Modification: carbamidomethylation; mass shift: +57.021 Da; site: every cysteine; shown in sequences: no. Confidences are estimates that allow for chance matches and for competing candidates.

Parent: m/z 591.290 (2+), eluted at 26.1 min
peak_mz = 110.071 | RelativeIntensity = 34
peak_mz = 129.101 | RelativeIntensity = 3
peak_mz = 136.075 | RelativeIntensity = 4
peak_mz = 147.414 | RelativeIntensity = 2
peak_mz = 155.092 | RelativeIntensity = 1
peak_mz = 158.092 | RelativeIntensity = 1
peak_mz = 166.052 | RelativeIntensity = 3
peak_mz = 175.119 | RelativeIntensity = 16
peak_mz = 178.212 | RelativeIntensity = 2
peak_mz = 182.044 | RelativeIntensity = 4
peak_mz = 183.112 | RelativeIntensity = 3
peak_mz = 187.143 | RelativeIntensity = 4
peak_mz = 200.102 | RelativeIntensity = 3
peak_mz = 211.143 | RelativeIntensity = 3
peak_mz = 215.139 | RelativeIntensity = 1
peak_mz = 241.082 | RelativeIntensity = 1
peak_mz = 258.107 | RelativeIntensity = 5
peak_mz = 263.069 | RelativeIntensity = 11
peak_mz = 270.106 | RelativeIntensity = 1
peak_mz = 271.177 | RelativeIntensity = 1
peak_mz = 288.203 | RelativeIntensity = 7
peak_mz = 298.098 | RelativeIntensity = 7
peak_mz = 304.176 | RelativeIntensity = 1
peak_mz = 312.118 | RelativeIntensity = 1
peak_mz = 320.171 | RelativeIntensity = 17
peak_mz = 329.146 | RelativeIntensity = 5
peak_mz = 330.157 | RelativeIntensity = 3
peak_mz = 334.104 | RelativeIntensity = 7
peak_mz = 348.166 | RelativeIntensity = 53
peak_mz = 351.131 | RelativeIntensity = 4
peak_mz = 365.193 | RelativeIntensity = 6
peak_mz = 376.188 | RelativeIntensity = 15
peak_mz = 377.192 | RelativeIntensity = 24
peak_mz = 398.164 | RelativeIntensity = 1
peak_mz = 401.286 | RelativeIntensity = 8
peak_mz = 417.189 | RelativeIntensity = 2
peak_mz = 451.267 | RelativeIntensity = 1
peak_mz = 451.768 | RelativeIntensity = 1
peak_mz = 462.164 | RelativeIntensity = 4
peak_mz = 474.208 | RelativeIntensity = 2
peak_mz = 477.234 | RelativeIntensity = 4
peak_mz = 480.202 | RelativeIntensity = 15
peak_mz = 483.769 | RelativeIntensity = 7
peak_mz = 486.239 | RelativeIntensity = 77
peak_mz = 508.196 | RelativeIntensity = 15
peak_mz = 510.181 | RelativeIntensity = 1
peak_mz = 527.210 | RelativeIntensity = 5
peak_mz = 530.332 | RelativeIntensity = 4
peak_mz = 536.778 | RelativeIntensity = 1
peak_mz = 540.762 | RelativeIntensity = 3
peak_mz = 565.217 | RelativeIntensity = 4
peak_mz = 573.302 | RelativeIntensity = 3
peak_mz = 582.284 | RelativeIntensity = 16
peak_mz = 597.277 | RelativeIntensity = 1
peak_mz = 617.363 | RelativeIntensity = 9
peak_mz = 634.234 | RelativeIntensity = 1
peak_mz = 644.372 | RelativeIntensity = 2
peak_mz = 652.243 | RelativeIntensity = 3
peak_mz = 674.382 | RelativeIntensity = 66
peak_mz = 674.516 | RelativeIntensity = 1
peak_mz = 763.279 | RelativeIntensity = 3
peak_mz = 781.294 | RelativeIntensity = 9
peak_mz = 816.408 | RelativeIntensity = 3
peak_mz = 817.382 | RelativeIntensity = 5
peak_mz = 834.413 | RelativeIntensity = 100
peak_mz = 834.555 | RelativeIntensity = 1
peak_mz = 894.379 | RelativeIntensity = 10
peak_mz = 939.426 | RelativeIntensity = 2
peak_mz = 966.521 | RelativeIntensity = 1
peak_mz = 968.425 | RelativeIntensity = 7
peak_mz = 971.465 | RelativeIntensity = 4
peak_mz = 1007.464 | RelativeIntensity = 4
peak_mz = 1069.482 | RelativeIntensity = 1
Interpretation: (pyro)-QVHCGSEILR
Match confidence: very high
Competing matches: n/a
Molecular formula: C49H80N16O16S
Calculated mass: 1180.5659 Da
Backbone bonds with an ion: 8 of 9
Precursor neutral mass: 1180.565 Da
Residues whose order the peaks leave open: Q1-V2
Identified fragments: Imm-H 110.071, y1-NH3 158.092, y1 175.119, a2 183.112, int HC-CO 270.106, y2-NH3 271.177, y2 288.203, int HC 298.098, a3 320.171, b3-H2O 330.157, b3 348.166, y3 401.286, y8-H2O++ 477.234, a4 480.202, y8++ 486.239, b4 508.196, y4 530.332, b5 565.217, p-H2O++ 582.284, y5 617.363, b6-H2O 634.234, b6 652.243, y6 674.382, b7-H2O 763.279, b7 781.294, y7-H2O 816.408, y7-NH3 817.382, y7 834.413, b8 894.379, y8 971.465, b9 1007.464

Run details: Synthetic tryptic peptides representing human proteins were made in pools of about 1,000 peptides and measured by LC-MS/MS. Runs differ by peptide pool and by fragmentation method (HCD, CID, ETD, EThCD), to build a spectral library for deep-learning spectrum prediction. Sample conditions: run type: standard; material: synthetic tryptic peptide pool. Mass spectrometer: Orbitrap Fusion ETD. Fragmentation method: HCD. Origin: chemical peptide synthesis.